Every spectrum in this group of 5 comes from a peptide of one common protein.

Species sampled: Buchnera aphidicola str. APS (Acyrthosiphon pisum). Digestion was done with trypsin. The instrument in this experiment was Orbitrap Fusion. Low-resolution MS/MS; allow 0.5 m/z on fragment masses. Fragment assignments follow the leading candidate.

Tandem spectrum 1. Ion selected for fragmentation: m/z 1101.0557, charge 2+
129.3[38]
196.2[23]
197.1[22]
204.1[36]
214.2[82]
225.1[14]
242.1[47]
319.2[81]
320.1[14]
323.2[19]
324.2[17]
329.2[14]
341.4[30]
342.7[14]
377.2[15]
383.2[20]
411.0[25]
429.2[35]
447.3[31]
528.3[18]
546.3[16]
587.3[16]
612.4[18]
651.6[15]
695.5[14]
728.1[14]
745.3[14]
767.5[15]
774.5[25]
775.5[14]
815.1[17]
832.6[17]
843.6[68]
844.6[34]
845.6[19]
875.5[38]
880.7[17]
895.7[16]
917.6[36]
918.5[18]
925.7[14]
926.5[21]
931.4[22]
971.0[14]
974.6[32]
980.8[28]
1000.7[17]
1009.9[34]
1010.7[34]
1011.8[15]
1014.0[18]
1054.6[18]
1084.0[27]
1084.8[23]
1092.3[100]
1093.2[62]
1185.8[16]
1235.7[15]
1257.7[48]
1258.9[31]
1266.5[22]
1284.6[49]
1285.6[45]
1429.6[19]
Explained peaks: 204.1: y2, 319.2: y3, 447.3: y4, 546.3: y5, 774.5: y7, 875.5: y8, 974.6: y9, 1257.7: y12, 980.8: y19++, 242.1: b2, 341.4: b3, 429.2: y4-H2O, 225.1: b2-NH3, 323.2: b3-H2O, 612.4: b6-NH3, 926.5: b9-H2O, 214.2: a2, 528.3: y5-H2O or y10-H2O++, 1092.3: p-H2O++, 775.5: y7 M+1, 1258.9: y12 M+1
Putative peptide: QIVSNSGEEPSVVTNNVKDGK (0.99)

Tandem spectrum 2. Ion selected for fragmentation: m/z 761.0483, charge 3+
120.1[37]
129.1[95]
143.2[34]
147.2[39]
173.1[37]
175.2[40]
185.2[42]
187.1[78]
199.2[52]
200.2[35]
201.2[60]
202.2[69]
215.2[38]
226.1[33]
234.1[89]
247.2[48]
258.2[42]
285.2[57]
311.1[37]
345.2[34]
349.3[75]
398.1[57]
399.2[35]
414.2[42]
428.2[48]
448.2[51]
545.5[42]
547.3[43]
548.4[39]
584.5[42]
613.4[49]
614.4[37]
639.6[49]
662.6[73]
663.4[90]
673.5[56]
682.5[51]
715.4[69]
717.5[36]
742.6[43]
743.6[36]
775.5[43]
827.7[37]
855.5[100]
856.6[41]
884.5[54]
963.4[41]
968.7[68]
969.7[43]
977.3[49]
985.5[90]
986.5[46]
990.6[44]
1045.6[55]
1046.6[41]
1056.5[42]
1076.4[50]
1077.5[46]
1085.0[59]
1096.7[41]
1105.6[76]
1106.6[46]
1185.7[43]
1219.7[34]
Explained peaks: 147.2: y1, 682.5: y5, 884.5: y7, 985.5: y8, 1056.5: y9, 1185.7: y10, 977.3: y16++, 201.2: b2, 855.5: b7, 968.7: b8, 1096.7: b9, 613.4: b10++, 173.1: a2, 856.6: b7 M+1, 969.7: b8 M+1, 986.5: y8 M+1
Putative peptide: ISQIRQEIQEATSDYDKEK (0.99)

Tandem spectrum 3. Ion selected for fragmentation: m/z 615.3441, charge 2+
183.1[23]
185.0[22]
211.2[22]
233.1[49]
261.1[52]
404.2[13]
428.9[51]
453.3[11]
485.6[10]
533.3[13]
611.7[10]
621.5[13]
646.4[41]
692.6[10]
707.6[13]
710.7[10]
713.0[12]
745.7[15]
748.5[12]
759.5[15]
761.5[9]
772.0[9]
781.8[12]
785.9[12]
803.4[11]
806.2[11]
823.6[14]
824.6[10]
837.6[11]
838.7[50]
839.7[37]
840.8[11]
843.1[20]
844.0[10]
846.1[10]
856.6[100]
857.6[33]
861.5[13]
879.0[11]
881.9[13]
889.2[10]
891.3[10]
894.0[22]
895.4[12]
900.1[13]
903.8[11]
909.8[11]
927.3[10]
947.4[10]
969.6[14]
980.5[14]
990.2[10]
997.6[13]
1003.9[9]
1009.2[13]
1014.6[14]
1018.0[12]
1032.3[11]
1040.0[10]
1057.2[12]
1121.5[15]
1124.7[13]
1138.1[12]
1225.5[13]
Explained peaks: 404.2: y4, 533.3: y5, 646.4: y6, 759.5: y7, 856.6: y8, 428.9: y8++, 969.6: y9, 485.6: y9++, 261.1: b2, 453.3: b4-H2O, 233.1: a2, 857.6: y8 M+1
Putative peptide: EMLPILESVAK (0.99)

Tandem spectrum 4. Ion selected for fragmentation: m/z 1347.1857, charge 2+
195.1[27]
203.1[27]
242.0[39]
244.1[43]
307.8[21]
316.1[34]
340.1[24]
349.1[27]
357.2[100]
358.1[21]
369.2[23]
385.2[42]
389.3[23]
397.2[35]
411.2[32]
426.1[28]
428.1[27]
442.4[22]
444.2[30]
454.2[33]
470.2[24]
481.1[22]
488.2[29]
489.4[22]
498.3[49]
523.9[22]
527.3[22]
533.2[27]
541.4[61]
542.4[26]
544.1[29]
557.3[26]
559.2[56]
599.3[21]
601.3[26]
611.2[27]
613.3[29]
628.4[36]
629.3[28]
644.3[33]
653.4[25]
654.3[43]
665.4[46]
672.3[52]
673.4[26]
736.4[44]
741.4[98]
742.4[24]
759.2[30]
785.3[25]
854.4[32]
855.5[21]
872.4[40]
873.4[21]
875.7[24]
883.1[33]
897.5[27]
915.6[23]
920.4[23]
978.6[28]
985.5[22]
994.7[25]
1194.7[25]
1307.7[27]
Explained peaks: 389.3: y3, 665.4: y5, 736.4: y6, 978.6: y8, 1194.7: y10, 1307.7: y11, 203.1: b2, 316.1: b3, 444.2: b4, 559.2: b5, 672.3: b6, 872.4: b8, 985.5: b9, 654.3: b6-H2O, 741.4: b7-H2O, 644.3: a6, 673.4: b6 M+1, 873.4: b8 M+1
Putative peptide: AMLQDISILTGGSVISEELAM[Oxidation]ELEK (0.99)

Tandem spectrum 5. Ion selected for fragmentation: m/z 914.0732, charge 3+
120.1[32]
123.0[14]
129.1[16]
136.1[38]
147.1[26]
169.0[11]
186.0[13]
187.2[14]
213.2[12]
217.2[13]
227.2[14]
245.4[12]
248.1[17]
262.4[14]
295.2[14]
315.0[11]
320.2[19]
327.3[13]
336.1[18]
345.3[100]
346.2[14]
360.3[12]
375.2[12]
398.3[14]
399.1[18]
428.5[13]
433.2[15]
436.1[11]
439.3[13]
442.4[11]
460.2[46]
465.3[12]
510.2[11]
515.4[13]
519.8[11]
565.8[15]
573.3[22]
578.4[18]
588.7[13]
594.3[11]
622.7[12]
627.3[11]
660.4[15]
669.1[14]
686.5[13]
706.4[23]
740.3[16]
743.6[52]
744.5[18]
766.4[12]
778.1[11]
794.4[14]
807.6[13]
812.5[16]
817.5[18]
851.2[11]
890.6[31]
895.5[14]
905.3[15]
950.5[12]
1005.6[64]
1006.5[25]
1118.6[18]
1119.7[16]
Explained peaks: 147.1: y1, 248.1: y2, 345.3: y3, 460.2: y4, 573.3: y5, 686.5: y6, 743.6: y7, 890.6: y8, 1005.6: y9, 1118.6: y10, 740.3: b7, 660.4: b12++, 129.1: y1-H2O, 327.3: y3-H2O, 375.2: b4-NH3, 120.1: imm. F, 136.1: imm. Y, 744.5: y7 M+1, 1006.5: y9 M+1, 1119.7: y10 M+1
Putative peptide: GNYGYNAATDEYGDMIDFGILDPTK (0.99)

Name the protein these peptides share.
Chaperonin GroEL (groEL, P25750).

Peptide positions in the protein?
EMLPILESVAK (232-242), AMLQDISILTGGSVISEELAMELEK (287-311), ISQIRQEIQEATSDYDKEK (346-364), QIVSNSGEEPSVVTNNVKDGK (453-473), GNYGYNAATDEYGDMIDFGILDPTK (474-498).

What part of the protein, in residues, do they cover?
Together they cover 101 out of 548 residues (18%).